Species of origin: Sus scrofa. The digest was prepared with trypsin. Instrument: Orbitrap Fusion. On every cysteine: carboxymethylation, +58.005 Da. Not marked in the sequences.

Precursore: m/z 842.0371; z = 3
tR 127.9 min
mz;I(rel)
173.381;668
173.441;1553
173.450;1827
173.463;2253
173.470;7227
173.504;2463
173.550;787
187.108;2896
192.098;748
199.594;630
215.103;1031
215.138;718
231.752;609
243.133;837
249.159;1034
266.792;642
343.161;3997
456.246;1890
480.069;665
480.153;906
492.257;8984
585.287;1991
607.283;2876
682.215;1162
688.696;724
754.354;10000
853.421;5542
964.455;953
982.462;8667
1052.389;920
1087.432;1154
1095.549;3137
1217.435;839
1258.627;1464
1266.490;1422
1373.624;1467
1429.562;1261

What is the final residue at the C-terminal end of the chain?
Arginine, R.

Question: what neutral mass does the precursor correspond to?
The calculation (m/z − 1.00728) × 3 returns 2523.089 Da.

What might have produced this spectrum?
DVQLESGCNFDYIEVFDGPYR 0.99

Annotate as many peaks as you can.
mz,ion
187.108,a2
215.103,b2
215.138,LE-CO internal
243.133,LE internal
343.161,b3
456.246,b4
480.153,GCNF internal
492.257,y4
585.287,b5
607.283,y5
754.354,y6
853.421,y7
964.455,y8-H2O
982.462,y8
1095.549,y9
1266.490,b11
1373.624,y11
1429.562,b12

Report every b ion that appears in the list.
b2, b3, b4, b5, b11 and b12.